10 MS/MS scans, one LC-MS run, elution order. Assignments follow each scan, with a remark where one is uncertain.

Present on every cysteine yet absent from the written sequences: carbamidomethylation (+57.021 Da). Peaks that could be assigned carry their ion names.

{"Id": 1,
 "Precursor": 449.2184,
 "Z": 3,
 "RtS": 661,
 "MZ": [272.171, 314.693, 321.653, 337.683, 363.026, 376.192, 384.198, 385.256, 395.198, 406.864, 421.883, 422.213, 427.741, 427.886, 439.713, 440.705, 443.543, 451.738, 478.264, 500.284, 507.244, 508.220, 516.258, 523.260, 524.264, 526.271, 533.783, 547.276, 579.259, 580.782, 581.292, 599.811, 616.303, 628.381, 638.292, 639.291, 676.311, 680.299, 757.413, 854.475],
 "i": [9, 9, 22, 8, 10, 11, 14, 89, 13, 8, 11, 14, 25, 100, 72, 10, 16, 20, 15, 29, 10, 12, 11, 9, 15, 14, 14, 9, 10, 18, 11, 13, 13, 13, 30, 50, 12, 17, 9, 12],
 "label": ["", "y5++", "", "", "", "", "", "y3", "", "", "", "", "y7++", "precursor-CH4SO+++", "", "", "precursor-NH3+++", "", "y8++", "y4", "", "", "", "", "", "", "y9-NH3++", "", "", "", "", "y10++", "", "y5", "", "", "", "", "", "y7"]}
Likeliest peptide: M[Oxidation]DQTPEKDPLR
Assignment confidence: confident

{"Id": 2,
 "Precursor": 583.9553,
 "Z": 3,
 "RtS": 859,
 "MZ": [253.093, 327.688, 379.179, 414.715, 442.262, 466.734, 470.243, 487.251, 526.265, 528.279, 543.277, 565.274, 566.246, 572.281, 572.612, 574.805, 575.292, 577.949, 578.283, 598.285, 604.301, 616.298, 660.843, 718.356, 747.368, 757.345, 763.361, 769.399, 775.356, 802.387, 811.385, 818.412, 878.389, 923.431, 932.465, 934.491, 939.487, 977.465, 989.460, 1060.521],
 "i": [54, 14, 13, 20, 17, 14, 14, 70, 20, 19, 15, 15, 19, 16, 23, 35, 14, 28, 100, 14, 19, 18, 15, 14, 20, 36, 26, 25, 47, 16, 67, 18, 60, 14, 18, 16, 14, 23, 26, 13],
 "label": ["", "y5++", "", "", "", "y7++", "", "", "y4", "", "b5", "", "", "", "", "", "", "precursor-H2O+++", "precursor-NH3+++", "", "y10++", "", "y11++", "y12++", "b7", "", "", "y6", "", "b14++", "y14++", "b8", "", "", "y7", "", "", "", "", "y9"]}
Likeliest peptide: KADDLFGAYDKNQHK
Assignment confidence: confident
Looks chimeric with: KGTDTGGGTVDFEPENK, charge 3, m/z 584.61; its peaks: 487.251 = y4, 616.298 = y5, 763.361 = y6, 775.356 = b9, 878.389 = y7, 977.465 = y8, 989.460 = b11

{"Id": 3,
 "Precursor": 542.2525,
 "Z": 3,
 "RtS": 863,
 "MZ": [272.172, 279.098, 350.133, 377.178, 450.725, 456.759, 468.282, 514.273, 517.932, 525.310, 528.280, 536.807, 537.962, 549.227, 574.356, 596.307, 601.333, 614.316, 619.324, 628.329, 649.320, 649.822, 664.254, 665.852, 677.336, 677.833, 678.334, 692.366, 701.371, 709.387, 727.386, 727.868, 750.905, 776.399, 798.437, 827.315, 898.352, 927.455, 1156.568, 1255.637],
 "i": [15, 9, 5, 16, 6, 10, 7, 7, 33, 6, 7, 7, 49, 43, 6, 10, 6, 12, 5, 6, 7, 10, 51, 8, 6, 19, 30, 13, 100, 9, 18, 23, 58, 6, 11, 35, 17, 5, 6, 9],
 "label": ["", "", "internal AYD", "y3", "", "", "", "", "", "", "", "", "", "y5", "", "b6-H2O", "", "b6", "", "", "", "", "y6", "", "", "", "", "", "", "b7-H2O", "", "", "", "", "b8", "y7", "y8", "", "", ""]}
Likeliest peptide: EKAEVGIAYDGDSDR
Assignment confidence: fairly confident

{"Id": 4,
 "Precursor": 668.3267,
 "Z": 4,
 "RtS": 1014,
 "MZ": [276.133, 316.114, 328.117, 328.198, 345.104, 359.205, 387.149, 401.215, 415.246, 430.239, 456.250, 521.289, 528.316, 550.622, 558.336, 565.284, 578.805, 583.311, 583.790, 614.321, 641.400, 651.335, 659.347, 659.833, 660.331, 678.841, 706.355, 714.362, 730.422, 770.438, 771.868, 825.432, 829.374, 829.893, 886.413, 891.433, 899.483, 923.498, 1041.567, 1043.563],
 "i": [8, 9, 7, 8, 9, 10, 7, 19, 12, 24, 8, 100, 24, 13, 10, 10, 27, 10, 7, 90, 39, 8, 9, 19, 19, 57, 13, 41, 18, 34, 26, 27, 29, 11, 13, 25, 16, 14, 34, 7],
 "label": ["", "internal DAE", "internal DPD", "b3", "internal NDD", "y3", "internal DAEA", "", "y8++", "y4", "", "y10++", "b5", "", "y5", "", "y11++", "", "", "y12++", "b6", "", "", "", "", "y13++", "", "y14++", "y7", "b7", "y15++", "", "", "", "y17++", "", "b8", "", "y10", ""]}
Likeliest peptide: KQASLLEENDDAEADPDVTAKAPSR
Assignment confidence: confident

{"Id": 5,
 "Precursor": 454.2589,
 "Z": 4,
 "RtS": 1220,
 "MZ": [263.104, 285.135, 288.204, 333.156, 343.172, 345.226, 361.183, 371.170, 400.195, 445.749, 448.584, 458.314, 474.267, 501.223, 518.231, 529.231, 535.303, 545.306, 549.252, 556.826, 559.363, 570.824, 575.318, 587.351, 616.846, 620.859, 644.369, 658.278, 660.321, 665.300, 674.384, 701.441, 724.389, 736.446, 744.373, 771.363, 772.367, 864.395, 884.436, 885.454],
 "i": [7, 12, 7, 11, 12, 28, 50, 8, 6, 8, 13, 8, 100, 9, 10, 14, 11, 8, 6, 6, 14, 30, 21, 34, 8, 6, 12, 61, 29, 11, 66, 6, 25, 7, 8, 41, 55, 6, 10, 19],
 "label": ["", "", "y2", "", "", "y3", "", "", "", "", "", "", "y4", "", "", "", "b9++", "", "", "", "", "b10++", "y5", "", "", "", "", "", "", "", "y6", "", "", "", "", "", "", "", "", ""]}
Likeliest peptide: KLEVTNRVEAVTEGIR
Assignment confidence: fairly confident

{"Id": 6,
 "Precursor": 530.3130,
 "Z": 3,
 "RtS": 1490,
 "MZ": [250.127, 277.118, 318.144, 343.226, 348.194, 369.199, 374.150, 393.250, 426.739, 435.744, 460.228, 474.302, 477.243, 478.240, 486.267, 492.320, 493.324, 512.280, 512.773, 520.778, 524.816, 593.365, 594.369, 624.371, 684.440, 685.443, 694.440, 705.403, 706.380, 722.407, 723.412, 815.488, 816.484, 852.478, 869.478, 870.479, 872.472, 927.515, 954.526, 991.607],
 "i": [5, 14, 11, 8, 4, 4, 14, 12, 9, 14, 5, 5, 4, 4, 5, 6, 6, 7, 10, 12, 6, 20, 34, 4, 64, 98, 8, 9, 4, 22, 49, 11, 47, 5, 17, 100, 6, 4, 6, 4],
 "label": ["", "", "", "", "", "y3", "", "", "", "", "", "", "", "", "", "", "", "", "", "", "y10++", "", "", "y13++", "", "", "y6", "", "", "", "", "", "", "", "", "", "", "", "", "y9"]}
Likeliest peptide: VLEAGAGPTVVLLHGR
Assignment confidence: fairly confident
Looks chimeric with: NQMPLSVLR, charge 2, m/z 529.30; its peaks: 374.150 = b3, 474.302 = y4, 684.440 = y6, 815.488 = y7

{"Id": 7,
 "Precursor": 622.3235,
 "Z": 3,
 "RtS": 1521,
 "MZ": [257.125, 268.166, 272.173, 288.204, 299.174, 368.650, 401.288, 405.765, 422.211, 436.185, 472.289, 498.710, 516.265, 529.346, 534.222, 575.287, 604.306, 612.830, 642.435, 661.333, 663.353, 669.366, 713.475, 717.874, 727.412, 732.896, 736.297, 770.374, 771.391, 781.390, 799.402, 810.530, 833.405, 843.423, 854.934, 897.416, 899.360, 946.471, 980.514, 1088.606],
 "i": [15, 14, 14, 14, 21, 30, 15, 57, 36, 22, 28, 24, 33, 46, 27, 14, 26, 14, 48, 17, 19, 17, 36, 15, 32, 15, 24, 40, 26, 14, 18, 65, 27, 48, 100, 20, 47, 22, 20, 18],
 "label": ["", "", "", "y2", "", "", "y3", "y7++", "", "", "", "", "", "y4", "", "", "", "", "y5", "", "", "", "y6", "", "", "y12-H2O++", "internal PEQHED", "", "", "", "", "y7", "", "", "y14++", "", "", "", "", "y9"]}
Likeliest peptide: GVPEQHEDYPALQIIR
Assignment confidence: leaning
Alternative assignments: GVPEQHEDYPALQILR (doubtful)

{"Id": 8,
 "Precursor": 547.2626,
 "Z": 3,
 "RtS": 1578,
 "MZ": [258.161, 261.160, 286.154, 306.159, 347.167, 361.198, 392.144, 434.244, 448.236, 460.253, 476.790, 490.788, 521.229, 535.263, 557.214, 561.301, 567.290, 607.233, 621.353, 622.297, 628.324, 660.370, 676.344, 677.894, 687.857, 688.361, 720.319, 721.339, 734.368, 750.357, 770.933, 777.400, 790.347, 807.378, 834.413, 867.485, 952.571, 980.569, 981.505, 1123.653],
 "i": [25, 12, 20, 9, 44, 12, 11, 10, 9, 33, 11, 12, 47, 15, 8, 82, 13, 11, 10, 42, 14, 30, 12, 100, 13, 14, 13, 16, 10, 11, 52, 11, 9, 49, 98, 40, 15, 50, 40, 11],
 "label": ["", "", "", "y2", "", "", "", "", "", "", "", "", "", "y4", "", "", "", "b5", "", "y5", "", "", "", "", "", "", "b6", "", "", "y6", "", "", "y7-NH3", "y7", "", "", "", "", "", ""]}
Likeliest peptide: SQFEDLIGQSTQMR
Assignment confidence: confident

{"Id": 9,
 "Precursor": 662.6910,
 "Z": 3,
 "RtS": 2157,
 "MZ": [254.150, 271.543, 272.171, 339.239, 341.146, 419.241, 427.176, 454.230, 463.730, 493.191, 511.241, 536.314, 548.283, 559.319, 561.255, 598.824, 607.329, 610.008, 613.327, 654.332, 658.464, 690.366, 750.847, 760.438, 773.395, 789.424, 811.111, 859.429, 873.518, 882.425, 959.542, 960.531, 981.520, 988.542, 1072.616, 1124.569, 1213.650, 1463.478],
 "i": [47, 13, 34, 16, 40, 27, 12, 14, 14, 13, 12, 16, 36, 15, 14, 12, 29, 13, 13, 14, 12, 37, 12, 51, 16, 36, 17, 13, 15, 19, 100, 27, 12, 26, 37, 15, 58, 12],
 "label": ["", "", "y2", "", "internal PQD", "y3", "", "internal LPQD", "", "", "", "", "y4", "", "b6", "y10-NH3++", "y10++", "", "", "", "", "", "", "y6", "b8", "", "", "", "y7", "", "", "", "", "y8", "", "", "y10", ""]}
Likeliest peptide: AVSTSDVLPQDIVIEFPR
Assignment confidence: fairly confident

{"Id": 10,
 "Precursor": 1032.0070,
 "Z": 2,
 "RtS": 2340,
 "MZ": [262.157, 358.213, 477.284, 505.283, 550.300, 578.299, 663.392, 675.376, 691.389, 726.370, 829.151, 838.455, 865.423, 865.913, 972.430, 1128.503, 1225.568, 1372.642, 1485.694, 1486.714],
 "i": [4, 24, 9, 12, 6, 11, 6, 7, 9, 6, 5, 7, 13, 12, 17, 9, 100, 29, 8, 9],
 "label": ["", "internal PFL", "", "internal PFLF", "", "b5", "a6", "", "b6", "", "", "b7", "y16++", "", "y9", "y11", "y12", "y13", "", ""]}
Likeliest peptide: IGYPFLFPGVGYGGSCFPK
Assignment confidence: fairly confident

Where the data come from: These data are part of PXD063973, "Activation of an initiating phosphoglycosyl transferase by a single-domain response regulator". In terms of species, the sample is from Myxococcus xanthus DK 1622. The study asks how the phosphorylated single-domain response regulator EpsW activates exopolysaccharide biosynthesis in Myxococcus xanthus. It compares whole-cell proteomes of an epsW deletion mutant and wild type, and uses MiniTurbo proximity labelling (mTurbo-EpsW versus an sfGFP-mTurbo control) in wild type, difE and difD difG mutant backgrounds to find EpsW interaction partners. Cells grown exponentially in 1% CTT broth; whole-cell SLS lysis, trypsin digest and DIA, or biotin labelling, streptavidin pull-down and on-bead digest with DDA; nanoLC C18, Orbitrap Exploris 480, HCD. The sample: strain: DK1622 background; material: cells. Proteins were proteolysed with trypsin. Instrument: Orbitrap Exploris 480; fragmentation: HCD.